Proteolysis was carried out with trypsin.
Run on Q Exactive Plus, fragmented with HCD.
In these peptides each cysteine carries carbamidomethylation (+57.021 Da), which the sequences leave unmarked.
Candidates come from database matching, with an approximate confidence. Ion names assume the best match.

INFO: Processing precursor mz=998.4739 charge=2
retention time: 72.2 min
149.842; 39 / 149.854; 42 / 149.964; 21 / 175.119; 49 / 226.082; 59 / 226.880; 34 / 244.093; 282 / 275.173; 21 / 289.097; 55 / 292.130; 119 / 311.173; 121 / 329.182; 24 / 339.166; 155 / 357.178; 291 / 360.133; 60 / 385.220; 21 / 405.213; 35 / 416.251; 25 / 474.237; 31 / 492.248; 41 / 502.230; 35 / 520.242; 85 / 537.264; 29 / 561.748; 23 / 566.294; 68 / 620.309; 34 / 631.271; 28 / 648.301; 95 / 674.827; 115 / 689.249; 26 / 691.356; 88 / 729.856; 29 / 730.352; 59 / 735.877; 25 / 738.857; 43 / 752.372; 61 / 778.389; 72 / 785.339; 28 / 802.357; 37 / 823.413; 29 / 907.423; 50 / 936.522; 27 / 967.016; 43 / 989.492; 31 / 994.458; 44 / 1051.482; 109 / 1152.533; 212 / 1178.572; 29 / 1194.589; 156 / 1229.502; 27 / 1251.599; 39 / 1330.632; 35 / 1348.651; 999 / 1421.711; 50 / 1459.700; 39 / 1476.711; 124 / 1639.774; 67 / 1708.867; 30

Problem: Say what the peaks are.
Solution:
  175.12 y1
  226.08 b2-H2O
  244.09 b2
  292.13 int YQ
  329.18 a3
  339.17 b3-H2O
  357.18 b3
  405.21 int IYQ
  492.25 a4
  502.23 b4-H2O
  520.24 b4
  620.31 a5
  631.27 b5-NH3
  648.30 b5
  674.83 y13++
  691.36 y6
  729.86 y14-H2O++
  730.35 y14-NH3++
  738.86 y14++
  778.39 y7
  907.42 y8
  994.46 y9
  1051.48 y10
  1152.53 y11
  1251.60 y12
  1330.63 y13-H2O
  1348.65 y13
  1476.71 y14
  1639.77 y15

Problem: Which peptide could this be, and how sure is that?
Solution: ENIYQPVTGSESPANSFR - confident, 99%

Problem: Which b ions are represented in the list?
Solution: b2, b3, b4 and b5.

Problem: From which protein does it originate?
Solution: INB domain-containing protein (WBGene00111373, A0A2A6D096, Pristionchus pacificus), residues 68 to 85.

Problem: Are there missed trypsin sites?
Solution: The peptide contains none.